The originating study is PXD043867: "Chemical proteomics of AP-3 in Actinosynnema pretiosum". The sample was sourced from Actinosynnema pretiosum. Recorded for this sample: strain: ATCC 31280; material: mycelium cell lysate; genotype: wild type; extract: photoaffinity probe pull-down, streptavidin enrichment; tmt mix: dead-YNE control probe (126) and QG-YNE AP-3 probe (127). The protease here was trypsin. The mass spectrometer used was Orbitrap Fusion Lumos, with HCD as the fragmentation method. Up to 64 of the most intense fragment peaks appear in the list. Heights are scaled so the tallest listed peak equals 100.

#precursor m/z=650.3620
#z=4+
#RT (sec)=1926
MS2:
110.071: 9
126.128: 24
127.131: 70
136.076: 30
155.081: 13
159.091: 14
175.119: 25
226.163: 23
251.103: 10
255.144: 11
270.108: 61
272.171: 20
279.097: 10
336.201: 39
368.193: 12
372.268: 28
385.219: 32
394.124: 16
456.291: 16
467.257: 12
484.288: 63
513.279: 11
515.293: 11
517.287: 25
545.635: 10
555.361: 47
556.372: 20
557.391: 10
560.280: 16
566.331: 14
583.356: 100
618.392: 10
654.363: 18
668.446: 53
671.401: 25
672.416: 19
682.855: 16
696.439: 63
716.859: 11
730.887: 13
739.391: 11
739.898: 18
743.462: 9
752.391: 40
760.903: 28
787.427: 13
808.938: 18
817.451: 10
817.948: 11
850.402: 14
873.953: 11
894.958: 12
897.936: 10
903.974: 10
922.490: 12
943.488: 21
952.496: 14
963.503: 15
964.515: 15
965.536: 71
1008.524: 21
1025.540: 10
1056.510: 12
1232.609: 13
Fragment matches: int(PG) = 155.081, y1 = 175.119, y2-NH3 = 255.144, int(PGD) = 270.108, y2 = 272.171, y6++ = 336.201, b3-NH3 = 368.193, b3 = 385.219, a4 = 456.291, b4-NH3 = 467.257, b4 = 484.288, y10++ = 513.279, a5 = 555.361, b5-NH3 = 566.331, b5 = 583.356, y6-NH3 = 654.363, a6 = 668.446, y6 = 671.401, b6 = 696.439, y16-NH3++ = 752.391, y16++ = 760.903, y17-NH3++ = 808.938, y17++ = 817.451, y17++ 13C = 817.948, y19-NH3++ = 894.958, y20-NH3++ = 943.488, b20++ = 964.515, b9 = 965.536, y10 = 1025.540
Match: RVEVVLPGDLGGGPARPAADATARPR (confidence 90%)
Mods: none
Formula: C111H188N38O34
Mass error: +1.5 ppm
Bond coverage: 10 of 25
Source protein: Biotin-dependent acyl-coenzyme A carboxylase alpha3 subunit (KCV87_23990, A0AA45L456)
Position in protein: 480-505
Neutral mass: 2597.419 Da
Residues whose order the peaks leave open: R1-E3, P7-D9, G11-R16, P17-D20, A21-R24